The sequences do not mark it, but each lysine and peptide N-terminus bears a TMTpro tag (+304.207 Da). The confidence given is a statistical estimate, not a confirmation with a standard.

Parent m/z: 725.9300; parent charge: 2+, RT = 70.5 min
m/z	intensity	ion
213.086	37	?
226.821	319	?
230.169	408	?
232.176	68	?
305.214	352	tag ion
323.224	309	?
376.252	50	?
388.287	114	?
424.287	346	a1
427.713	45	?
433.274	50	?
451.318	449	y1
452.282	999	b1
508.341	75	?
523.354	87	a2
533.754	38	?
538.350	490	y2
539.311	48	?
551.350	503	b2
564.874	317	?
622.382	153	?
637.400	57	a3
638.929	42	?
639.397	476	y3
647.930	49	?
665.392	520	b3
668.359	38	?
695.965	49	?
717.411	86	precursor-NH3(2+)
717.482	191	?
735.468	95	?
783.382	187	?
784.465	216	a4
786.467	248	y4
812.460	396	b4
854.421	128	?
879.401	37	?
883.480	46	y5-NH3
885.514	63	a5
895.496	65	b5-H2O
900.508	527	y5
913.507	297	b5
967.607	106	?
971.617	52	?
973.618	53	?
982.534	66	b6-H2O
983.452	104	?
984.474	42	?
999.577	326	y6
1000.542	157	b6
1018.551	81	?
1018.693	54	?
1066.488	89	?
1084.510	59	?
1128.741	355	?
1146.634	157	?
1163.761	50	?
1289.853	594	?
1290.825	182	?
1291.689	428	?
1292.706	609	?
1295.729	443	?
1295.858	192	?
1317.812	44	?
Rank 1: FVNFTSK [99%]
Monoisotopic mass: 1449.8477 Da; Error: -1.5 ppm; Bond coverage: 6 of 6; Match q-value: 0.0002; From protein: Rhodanese-related sulfurtransferases (Bd3549, Q6MHJ2); Organism: Bdellovibrio bacteriovorus; Order not shown by the fragments: none
Likely co-fragmented peptide: AYEDAETVTGVINGK [z=3] - 508.341: y2, 539.311: b2, 622.382: y3, 668.359: b3, 735.468: y4, 783.382: b4, 854.421: b5, 1084.510: b7

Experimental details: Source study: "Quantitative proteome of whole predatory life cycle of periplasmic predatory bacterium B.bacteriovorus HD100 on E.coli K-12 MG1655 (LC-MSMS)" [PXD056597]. In terms of species, the sample is from Bdellovibrio bacteriovorus HD100. Sample details: strain: HD100 and K-12 MG1655; material: cell pellet; genotype: wild type; medium: Ca/HEPES buffer. The sample was digested using trypsin. These spectra were measured on Orbitrap Fusion Lumos.